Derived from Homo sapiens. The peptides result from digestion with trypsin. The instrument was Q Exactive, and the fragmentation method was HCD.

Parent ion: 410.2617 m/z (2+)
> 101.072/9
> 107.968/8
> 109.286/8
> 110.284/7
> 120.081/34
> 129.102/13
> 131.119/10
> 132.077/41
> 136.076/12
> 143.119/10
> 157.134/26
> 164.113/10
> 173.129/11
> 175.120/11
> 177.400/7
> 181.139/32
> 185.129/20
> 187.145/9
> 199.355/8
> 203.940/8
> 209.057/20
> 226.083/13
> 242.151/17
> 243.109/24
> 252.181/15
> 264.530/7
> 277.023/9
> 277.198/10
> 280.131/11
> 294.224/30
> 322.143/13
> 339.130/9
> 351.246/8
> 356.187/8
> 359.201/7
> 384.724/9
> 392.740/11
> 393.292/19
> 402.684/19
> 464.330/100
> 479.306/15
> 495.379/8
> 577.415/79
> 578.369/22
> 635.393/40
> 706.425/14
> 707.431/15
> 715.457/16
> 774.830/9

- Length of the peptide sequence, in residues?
  Residue count: 7.

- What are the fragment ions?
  {"y4": 464.330, "y5": 577.415, "y1": 181.139, "y2": 294.224, "b2": 243.109, "y3": 393.292, "b2-17": 226.083, "y1-17": 164.113, "y2-17": 277.198, "Q immonium": 101.072}

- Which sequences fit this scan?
  NQLAVLR[+6.0201]
Confidence: very strong